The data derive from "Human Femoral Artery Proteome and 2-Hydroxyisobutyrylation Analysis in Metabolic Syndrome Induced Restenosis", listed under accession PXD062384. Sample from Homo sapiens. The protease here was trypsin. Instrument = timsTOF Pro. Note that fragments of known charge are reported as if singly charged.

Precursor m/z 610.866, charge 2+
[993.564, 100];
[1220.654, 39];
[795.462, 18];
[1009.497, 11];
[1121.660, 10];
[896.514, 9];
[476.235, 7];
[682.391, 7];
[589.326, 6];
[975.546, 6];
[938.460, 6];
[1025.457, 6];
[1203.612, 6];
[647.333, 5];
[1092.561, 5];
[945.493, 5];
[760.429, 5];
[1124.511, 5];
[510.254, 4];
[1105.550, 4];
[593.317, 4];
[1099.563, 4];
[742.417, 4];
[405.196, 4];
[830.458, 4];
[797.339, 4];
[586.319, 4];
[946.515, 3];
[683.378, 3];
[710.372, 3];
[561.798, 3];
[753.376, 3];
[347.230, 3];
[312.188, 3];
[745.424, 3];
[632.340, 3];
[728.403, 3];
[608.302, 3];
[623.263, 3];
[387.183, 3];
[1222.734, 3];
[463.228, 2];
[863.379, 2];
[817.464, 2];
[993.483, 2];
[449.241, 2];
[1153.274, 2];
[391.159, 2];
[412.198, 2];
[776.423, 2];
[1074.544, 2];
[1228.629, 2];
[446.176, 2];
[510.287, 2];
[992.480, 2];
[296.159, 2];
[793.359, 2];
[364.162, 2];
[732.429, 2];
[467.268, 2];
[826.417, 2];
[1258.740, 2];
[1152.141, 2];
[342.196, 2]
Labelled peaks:
m/z 347.230: y3
m/z 449.241: int. LATY
m/z 795.462: y7
m/z 896.514: y8
m/z 975.546: y9-18
m/z 993.564: y9
m/z 1121.660: y10
Match: VKPTLATYLSK
Match confidence: 0.99
Formula: C57H97N13O16
Monoisotopic mass: 1219.7176 Da
Share of listed intensity explained: 39%
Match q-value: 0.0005
From protein: Secreted frizzled-related protein 4 (SFRP4, Q6FHJ7)
Location: 183-193
Protein's organism: Homo sapiens
Neutral mass: 1219.717 Da
Residues the ladder does not order: L5-Y8, L9-K11